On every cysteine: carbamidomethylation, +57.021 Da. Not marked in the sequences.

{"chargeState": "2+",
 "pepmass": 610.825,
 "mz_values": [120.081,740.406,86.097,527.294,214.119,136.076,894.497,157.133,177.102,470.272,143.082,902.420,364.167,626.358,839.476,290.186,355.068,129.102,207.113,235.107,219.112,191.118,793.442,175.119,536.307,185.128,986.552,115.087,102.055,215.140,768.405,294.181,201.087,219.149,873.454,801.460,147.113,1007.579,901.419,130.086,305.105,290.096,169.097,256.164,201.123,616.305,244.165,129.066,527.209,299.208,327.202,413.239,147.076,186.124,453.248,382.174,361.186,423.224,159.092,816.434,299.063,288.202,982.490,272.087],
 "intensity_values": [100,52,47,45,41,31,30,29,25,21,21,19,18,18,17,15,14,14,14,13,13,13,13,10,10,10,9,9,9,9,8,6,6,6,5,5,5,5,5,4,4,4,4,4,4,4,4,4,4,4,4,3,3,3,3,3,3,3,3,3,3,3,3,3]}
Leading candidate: FSFVNVGPPTR
Probability: 99%
Modified residues: none | Theoretical neutral mass: 1219.6350 Da | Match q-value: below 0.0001 | Precursor neutral mass: 1219.635 Da
Fragment assignments: [(120.081, "Imm-F"), (175.119, "y1"), (207.113, "a2"), (235.107, "b2"), (361.186, "int FVN"), (364.167, "b3-18"), (382.174, "b3"), (453.248, "y4-17"), (470.272, "y4"), (527.294, "y5"), (626.358, "y6"), (740.406, "y7"), (839.476, "y8"), (986.552, "y9")]

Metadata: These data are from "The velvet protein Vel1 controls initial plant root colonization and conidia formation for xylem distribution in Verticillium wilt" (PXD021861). The sample comes from Verticillium dahliae JR2. The study characterises the four velvet proteins of the plant-pathogenic fungus Verticillium dahliae (Vel1, Vel2, Vel3, Vos1) in development, secondary metabolism and tomato infection. For the proteomics part, GFP-tagged velvet proteins were affinity-purified from vegetative mycelium with GFP-Trap beads and compared with free GFP and wild-type controls to find interaction partners. The proteins underwent trypsin digestion. For these measurements the instrument was Q Exactive HF. Note that fragments of known charge are reported as if singly charged.